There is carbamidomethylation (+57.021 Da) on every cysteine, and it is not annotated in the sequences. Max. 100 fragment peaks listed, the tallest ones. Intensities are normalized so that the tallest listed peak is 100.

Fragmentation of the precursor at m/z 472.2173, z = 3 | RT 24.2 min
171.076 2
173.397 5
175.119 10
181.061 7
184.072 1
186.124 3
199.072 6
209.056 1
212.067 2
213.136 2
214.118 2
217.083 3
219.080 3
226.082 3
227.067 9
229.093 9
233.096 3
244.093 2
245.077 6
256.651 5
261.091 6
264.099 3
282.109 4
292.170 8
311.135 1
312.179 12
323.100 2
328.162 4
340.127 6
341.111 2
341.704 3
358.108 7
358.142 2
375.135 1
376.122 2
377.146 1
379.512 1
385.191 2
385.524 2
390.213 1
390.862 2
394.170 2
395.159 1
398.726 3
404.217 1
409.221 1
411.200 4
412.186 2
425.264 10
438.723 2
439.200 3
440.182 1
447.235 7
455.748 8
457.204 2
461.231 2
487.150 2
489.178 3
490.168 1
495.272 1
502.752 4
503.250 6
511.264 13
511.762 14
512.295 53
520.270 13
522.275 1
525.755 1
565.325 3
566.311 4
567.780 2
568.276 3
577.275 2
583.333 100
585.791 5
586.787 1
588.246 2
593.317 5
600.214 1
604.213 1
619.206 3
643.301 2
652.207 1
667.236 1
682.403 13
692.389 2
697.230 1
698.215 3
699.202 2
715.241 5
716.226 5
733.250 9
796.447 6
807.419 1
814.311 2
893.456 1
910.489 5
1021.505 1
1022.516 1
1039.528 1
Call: EDMENNVASLHR [99%]
Modified residues: none
Theoretical neutral mass: 1413.6307 Da
Protein: ATP-dependent Clp protease adapter protein ClpS (clpS, A0A0D8FTN3)
Protein positions: 74-85
Peak identities: y1+ = 175.119; int NV-CO = 186.124; y3++ = 213.136; int NV = 214.118; a2+ = 217.083; int EN-H2O = 226.082; b2-H2O+ = 227.067; int NN = 229.093; int ME-CO = 233.096; int EN = 244.093; b2+ = 245.077; y4++ = 256.651; int ME = 261.091; y5++ = 292.170; y2+ = 312.179; int NNV = 328.162; y6++ = 341.704; b3-H2O+ = 358.108; int MEN = 375.135; b3+ = 376.122; y7-NH3++ = 390.213; y10+++ = 390.862; y7++ = 398.726; int ASLH = 409.221; y3+ = 425.264; y8-NH3++ = 447.235; y8++ = 455.748; int ENNV = 457.204; b4-H2O+ = 487.150; int MENN = 489.178; y4-NH3+ = 495.272; y9-H2O++ = 511.264; y9-NH3++ = 511.762; y4+ = 512.295; y9++ = 520.270; y5-H2O+ = 565.325; y5-NH3+ = 566.311; y10-NH3++ = 577.275; y5+ = 583.333; y10++ = 585.791; b5+ = 619.206; y11++ = 643.301; y6+ = 682.403; b6-H2O+ = 715.241; b6-NH3+ = 716.226; b6+ = 733.250; y7+ = 796.447; b7-H2O+ = 814.311; y8-NH3+ = 893.456; y8+ = 910.489; y9-NH3+ = 1022.516; y9+ = 1039.528

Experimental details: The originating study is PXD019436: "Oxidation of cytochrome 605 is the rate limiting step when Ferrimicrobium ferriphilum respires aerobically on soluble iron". The sample is from Ferrimicrobium acidiphilum DSM 19497. Recorded for this sample: run type: fraction series; strain: DSM 19497; material: cells; fraction: basic reverse phase fraction 03. Proteins were proteolysed with trypsin. Mass spectrometer: Orbitrap Fusion. Fragmentation method: HCD.